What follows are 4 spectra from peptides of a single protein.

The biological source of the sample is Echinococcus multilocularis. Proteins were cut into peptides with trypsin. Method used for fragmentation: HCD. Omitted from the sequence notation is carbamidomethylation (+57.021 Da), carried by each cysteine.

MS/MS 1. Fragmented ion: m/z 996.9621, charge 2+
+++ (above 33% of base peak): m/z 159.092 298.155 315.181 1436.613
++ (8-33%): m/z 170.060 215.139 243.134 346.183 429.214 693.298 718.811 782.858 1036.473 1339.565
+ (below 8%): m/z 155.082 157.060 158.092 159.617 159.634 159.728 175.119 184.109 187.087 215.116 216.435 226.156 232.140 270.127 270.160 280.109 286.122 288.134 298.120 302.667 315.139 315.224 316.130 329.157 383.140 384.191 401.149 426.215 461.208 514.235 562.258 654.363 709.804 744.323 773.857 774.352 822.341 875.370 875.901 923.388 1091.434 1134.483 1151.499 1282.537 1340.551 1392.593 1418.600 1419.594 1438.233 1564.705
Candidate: IEWKPGMDLTEMTDNGR
ID confidence: near certain, 99%
Assignments: 155.082 internal PG | 158.092 y1-NH3 | 159.092 imm. W | 175.119 y1 | 215.116 y2-NH3 | 215.139 a2 | 226.156 internal KP | 232.140 y2 | 243.134 b2 | 286.122 internal PGM | 288.134 internal EW-CO | 298.120 internal EW-H2O | 315.181 internal WK | 316.130 internal EW | 329.157 y3-NH3 | 346.183 y3 | 401.149 internal PGMD | 429.214 b3 | 461.208 y4 | 514.235 internal PGMDL | 562.258 y5 | 654.363 b5 | 693.298 y6 | 709.804 y13-H2O++ | 718.811 y13++ | 773.857 y14-H2O++ | 774.352 y14-NH3++ | 782.858 y14++ | 822.341 y7 | 875.901 y15++ | 923.388 y8 | 1036.473 y9 | 1134.483 y10-NH3 | 1151.499 y10 | 1282.537 y11 | 1339.565 y12 | 1418.600 y13-H2O | 1419.594 y13-NH3 | 1436.613 y13 | 1564.705 y14

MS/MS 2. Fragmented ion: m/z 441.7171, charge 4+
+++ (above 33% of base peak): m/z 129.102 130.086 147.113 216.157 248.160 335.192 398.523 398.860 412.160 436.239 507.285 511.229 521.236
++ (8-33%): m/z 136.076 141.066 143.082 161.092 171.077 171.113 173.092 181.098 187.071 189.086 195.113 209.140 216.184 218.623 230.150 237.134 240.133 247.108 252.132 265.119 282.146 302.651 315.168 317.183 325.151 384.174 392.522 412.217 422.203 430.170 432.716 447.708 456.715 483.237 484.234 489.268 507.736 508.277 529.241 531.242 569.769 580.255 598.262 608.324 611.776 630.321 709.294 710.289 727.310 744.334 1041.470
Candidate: EYHVSEKGEPTATSTK
ID confidence: near certain, 99%
Assignments: 129.102 y1-H2O | 130.086 y1-NH3 | 136.076 imm. Y | 147.113 y1 | 161.092 internal TS-CO | 171.077 internal TS-H2O | 173.092 internal TA | 187.071 internal GE | 189.086 internal TS | 209.140 internal HV-CO | 218.623 y4++ | 230.150 y2-H2O | 237.134 internal HV | 248.160 y2 | 315.168 internal EKG | 317.183 y3-H2O | 335.192 y3 | 412.160 b3-H2O | 412.217 internal KGEP | 430.170 b3 | 436.239 y4 | 456.715 b8-H2O++ | 489.268 y5-H2O | 511.229 b4-H2O | 521.236 b9-H2O++ | 529.241 b4 | 569.769 b10-H2O++ | 598.262 b5-H2O | 608.324 y6 | 727.310 b6-H2O | 1041.470 b9-H2O

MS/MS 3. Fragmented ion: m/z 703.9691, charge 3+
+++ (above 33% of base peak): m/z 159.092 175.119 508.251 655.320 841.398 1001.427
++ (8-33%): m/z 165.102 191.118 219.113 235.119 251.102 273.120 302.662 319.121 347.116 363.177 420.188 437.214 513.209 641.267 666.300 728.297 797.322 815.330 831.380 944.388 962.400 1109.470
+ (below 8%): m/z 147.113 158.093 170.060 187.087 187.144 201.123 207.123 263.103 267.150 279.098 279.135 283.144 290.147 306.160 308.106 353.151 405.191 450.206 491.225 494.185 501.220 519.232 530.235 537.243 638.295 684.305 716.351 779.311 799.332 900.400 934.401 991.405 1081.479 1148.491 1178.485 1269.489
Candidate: DYPHQSSFFCWFAFDR
ID confidence: near certain, 99%
Assignments: 158.093 y1-NH3 | 159.092 imm. W | 175.119 y1 | 207.123 internal PH-CO | 219.113 y3++ | 235.119 internal PH | 251.102 a2 | 263.103 internal FD | 273.120 y2-NH3 | 279.098 b2 | 290.147 y2 | 308.106 internal FC | 319.121 internal CW-CO | 347.116 internal CW | 363.177 internal PHQ | 405.191 internal WFA | 420.188 y3-NH3 | 437.214 y3 | 450.206 internal PHQS | 491.225 y4-NH3 | 494.185 internal FCW | 501.220 y7++ | 508.251 y4 | 513.209 b4 | 537.243 internal PHQSS | 638.295 y5-NH3 | 641.267 b5 | 655.320 y5 | 684.305 internal PHQSSF | 728.297 b6 | 797.322 b7-H2O | 815.330 b7 | 841.398 y6 | 934.401 a8 | 944.388 b8-H2O | 962.400 b8 | 1001.427 y7 | 1081.479 a9 | 1109.470 b9 | 1148.491 y8 | 1269.489 b10

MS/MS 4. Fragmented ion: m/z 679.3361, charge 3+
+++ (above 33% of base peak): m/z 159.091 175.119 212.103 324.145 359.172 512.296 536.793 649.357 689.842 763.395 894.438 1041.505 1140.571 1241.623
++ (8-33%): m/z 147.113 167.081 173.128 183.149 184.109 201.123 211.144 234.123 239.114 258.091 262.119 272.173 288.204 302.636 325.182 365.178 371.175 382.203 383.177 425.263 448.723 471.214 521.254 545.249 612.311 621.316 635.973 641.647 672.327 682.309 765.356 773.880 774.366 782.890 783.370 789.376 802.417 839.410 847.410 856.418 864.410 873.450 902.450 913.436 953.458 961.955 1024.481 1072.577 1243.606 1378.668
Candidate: IPNFWHTVFMNHSHLR
ID confidence: very likely, 90%
Assignments: 159.091 imm. W | 173.128 internal TV-CO | 175.119 y1 | 183.149 a2 | 184.109 internal PN-CO | 201.123 internal TV | 211.144 b2 | 212.103 internal PN | 234.123 internal NF-CO | 239.114 internal HT | 262.119 internal NF | 288.204 y2 | 324.145 internal WH | 325.182 b3 | 359.172 internal PNF | 382.203 y6++ | 425.263 y3 | 448.723 b7++ | 471.214 internal FWH | 512.296 y4 | 521.254 y8++ | 545.249 internal PNFW | 612.311 y10-H2O++ | 621.316 y10++ | 641.647 y15+++ | 649.357 y5 | 682.309 internal PNFWH | 689.842 y11++ | 763.395 y6 | 773.880 y12-H2O++ | 774.366 y12-NH3++ | 782.890 y12++ | 847.410 y13-H2O++ | 856.418 y13++ | 894.438 y7 | 913.436 y14++ | 953.458 y15-NH3++ | 961.955 y15++ | 1024.481 y8-NH3 | 1041.505 y8 | 1140.571 y9 | 1241.623 y10 | 1378.668 y11

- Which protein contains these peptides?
  Phosphatase 2a inhibitor i2pp2a (EmuJ_000465500, A0A068XZ08).

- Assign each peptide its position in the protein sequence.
  IPNFWHTVFMNHSHLR (111-126), EYHVSEKGEPTATSTK (175-190), IEWKPGMDLTEMTDNGR (191-207), DYPHQSSFFCWFAFDR (213-228).

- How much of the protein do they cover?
  The sequence coverage is 65 of 300 residues, equal to 22%.